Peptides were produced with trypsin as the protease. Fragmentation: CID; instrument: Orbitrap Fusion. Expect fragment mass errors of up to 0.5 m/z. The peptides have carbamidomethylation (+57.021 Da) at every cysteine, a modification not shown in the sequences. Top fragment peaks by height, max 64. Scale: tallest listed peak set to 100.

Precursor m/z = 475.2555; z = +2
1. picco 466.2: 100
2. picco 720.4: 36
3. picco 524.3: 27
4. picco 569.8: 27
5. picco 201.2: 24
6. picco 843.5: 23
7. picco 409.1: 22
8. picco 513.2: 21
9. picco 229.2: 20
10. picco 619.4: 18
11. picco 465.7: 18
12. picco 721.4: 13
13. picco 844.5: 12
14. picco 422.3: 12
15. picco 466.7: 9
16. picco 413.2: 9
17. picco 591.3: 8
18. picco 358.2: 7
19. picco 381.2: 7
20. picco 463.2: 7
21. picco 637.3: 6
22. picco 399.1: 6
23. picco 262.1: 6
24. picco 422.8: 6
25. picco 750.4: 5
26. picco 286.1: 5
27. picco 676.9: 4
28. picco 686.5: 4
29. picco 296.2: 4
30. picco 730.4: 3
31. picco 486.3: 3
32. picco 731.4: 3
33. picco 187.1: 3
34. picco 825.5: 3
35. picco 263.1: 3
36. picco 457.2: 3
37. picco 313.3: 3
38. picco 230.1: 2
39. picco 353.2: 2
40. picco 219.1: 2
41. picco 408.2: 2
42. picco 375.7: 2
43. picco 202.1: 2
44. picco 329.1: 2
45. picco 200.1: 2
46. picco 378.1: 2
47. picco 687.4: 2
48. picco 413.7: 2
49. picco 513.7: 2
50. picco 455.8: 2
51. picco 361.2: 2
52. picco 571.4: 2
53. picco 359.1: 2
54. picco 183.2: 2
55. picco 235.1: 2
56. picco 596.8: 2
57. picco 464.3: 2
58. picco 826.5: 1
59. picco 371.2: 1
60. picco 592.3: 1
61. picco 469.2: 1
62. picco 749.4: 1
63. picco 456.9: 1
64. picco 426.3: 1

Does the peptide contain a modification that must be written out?
No reportable modification.

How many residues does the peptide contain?
It has 8 residues.

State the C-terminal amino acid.
Residue: arginine (R).

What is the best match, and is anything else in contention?
QALLDFSR, probability 0.90 / DLEKPFLS as its M+1 isotope, probability 0.05
More than one sequence is compatible with the scan.

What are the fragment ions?
262.1 → y2
409.1 → y3
637.3 → y5
750.4 → y6
375.7 → y6++
313.3 → b3
619.4 → y5-H2O
296.2 → b3-NH3
408.2 → b4-H2O
524.3 → y4 or b5-NH3
466.2 → p-H2O++

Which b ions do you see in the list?
b3.

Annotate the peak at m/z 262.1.
The peak at m/z 262.1 belongs to y2, i.e. the last 2 residues (SR), charge 1+.

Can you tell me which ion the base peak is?
That peak, m/z 466.2, is p-H2O++: the whole peptide after loss of water.

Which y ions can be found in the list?
y2, y3, y5 and y6.